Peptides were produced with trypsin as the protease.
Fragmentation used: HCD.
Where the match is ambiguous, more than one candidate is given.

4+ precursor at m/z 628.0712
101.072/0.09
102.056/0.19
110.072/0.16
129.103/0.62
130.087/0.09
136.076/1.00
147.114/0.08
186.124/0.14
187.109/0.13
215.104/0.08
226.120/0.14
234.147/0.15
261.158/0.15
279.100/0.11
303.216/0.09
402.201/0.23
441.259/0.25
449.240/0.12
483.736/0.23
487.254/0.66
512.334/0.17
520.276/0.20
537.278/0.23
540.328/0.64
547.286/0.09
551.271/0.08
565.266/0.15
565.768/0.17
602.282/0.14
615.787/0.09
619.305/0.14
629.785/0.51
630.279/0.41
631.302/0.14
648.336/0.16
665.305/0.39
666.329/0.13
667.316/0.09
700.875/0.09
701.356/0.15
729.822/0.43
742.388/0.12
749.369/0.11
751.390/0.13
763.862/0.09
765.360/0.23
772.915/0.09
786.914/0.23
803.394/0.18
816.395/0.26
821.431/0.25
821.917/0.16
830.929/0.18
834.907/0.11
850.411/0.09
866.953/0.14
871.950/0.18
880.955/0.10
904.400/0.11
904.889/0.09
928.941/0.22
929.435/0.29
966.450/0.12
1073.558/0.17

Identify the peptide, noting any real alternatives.
RGINVLPSYRDETASTTQATNSK 0.90

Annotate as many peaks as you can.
{"147.114": "y1", "234.147": "y2", "449.240": "y4", "520.276": "y5", "648.336": "y6", "928.941": "y17^2", "441.259": "b4", "540.328": "b5", "700.875": "b12^2", "751.390": "b13^2", "786.914": "b14^2", "880.955": "b16^2", "129.103": "y1-H2O", "130.087": "y1-NH3", "631.302": "y6-NH3", "742.388": "b13-H2O^2", "821.431": "b15-H2O^2", "821.917": "b15-NH3^2", "871.950": "b16-H2O^2", "512.334": "a5", "402.201": "int TTQA", "101.072": "immonium Q", "102.056": "immonium E", "136.076": "immonium Y", "929.435": "y17^2+i"}
Looks chimeric with: RSHGEVHYYEAEAYDVDPENK (4+), giving y2 261.158, y4 487.254, y5 602.282, y6 701.356, b7 803.394